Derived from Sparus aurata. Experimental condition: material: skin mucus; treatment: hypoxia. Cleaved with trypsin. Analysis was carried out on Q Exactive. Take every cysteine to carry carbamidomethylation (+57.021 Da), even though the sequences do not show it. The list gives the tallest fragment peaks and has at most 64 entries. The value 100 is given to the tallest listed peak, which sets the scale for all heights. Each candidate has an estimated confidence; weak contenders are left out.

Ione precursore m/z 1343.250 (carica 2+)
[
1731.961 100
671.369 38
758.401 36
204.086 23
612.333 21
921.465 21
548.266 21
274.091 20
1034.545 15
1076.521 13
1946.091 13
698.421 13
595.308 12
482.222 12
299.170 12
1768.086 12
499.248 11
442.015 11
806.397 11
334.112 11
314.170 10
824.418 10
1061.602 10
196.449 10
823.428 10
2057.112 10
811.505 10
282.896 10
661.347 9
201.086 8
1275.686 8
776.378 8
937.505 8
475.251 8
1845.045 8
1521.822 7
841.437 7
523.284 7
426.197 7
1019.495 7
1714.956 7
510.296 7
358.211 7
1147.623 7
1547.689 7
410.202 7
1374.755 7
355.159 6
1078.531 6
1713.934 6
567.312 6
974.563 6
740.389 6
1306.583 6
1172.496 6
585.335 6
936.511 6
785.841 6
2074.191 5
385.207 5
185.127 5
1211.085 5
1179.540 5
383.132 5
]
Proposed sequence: AEIANLQTIPLFVQLLYSPVDNVK (confident, 99%)
Mods: none
Formula: C125H201N29O36
Calculated mass: 2684.4789 Da
Matched intensity: 61%
Backbone bonds with an ion: 17 of 23
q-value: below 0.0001
Protein match: Junction plakoglobin a (JUP, A0A671TTF4)
Protein positions: 564-587
Precursor neutral mass: 2684.485 Da
Order taken from the database: A1-E2, P10-L11, P19-V20, D21-K24
Peak annotations: IA internal (185.127); b2 (201.086); IAN internal (299.170); b3 (314.170); PLF internal (358.211); b4 (385.207); PVDN internal (426.197); y4 (475.251); b5-NH3 (482.222); b5 (499.248); PLFVQ internal (585.335); b6-NH3 (595.308); b6 (612.333); y6 (671.369); PLFVQL internal (698.421); b7 (740.389); y7 (758.401); b8-H2O (823.428); b8-NH3 (824.418); b8 (841.437); y8 (921.465); b9-H2O (936.511); y9 (1034.545); y10 (1147.623); y11 (1275.686); y12 (1374.755); y13 (1521.822); y15-H2O (1713.934); y15 (1731.961); y16 (1845.045); y17 (1946.091); y18-NH3 (2057.112)